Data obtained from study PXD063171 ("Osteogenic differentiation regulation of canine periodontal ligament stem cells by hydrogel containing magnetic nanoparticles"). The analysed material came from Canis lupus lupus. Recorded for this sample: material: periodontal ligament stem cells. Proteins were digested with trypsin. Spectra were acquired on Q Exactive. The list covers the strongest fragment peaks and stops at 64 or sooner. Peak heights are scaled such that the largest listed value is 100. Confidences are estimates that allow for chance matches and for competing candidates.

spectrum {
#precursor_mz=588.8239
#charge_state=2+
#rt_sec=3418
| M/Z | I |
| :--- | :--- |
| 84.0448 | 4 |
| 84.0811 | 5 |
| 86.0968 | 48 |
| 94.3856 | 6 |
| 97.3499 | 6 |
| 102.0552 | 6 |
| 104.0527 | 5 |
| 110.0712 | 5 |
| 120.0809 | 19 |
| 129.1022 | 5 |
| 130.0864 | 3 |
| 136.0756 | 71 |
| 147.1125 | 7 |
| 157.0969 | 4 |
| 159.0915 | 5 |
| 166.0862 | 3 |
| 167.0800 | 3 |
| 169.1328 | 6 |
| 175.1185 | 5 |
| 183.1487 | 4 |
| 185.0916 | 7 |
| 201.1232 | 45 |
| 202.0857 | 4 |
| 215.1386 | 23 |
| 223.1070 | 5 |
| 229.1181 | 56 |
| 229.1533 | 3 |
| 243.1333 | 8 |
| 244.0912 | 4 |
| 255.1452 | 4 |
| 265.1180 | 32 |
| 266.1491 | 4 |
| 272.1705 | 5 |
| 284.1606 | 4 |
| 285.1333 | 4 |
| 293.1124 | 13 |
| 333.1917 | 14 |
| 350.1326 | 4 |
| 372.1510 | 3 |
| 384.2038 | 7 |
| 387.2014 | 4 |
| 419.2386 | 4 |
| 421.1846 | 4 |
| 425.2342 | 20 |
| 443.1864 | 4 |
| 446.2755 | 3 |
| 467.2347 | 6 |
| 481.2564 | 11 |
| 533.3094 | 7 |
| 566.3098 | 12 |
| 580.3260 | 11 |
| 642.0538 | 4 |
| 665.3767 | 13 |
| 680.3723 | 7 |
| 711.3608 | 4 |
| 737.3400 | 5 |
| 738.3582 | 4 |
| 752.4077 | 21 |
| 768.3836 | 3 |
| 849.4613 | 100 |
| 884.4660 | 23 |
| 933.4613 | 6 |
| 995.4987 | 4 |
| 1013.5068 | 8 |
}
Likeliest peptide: DLVPSVFFPR (secure)
Molecular formula: C57H85N13O14
Backbone bonds with an ion: 8 of 9
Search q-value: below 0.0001
Protein match: Small ribosomal subunit protein mS39 (PTCD3, A0A8C0SXT4)
Species: Canis lupus
Measured neutral mass: 1175.633 Da
Order not shown by the fragments: D1-L2
Peak assignments: 86.0968 Imm-L/I, 120.0809 Imm-F, 157.0969 internal PS-CO, 167.0800 internal PS-H2O, 175.1185 y1, 185.0916 internal PS, 201.1232 a2, 229.1181 b2, 255.1452 y2-NH3, 266.1491 internal VPS-H2O, 272.1705 y2, 284.1606 internal VPS, 333.1917 y5^2, 419.2386 y3, 425.2342 b4, 566.3098 y4, 665.3767 y5, 752.4077 y6, 849.4613 y7